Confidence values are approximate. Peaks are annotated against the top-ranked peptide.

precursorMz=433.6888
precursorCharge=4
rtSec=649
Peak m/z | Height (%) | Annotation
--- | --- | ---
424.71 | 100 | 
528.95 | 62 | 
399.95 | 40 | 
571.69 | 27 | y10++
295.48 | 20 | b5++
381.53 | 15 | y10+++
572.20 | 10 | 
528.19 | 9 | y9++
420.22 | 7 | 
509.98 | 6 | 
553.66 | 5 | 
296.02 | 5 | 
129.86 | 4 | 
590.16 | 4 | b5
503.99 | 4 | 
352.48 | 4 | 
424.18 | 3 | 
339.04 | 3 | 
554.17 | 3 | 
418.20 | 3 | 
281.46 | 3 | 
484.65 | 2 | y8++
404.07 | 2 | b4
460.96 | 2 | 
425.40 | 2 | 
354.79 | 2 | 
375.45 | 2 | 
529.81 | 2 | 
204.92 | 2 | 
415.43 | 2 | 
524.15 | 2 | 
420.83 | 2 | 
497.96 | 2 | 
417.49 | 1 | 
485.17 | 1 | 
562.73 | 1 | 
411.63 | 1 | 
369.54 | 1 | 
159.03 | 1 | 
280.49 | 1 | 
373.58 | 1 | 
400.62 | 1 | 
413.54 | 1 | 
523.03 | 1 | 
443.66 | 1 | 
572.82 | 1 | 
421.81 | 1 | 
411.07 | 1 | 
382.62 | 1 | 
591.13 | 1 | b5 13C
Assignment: TCQAWSSM(ox)TPHSHSR
Confidence: highly likely, 90%
Close rivals: none
PTMs: oxidation on M8
Molecular formula: C70H106N24O24S2
Theoretical neutral mass: 1730.7253 Da
Error: +0.4 ppm
Share of listed intensity explained: 21%
Cleavages seen: 4 of 14
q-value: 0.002
Precursor neutral mass: 1730.726 Da
Residues the ladder does not order: T1-A4, M8-R15

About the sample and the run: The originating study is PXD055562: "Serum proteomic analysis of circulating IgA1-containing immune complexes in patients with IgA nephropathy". Source species: Homo sapiens. The digesting enzyme was trypsin. Measured on LTQ Orbitrap Velos. MS2 resolution: low (0.5 m/z tolerance).